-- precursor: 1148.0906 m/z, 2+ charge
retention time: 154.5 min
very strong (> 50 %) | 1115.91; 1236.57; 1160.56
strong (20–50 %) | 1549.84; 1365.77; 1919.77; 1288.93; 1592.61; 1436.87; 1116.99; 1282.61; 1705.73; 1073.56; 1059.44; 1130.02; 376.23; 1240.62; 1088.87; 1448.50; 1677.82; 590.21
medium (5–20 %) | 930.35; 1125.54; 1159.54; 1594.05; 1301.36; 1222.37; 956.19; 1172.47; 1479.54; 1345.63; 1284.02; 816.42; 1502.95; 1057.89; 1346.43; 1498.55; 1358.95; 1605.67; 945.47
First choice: DVM[Oxidation]QQQLAEYQELLDVK[TMT6plex]
Confidence: very strong
Modifications: oxidation on M3 and a TMT 6/10/11-plex tag on K17 | Formula: C97[13C]4H164N23[15N]O34S | Calculated mass: 2294.1667 Da | Error: -0.0 ppm | Bond coverage: 11 of 16 | Protein's organism: Homo sapiens | Stretches of unproven order: D1-Q5, D15-V16
Assigned peaks: 376.23 (y1), 590.21 (y3 or a5), 816.42 (y5), 930.35 (b8), 945.47 (y6), 1059.44 (b9), 1073.56 (y7), 1222.37 (b10), 1236.57 (y8), 1365.77 (y9), 1436.87 (y10), 1479.54 (b12), 1549.84 (y11), 1592.61 (b13), 1677.82 (y12), 1705.73 (b14), 1919.77 (b16)

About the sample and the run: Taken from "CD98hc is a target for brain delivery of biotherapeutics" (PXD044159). The sample derives from Homo sapiens. Enzyme: trypsin. The spectra come from Orbitrap Fusion, and fragmentation was by CID. Expect fragment mass errors of up to 0.5 m/z.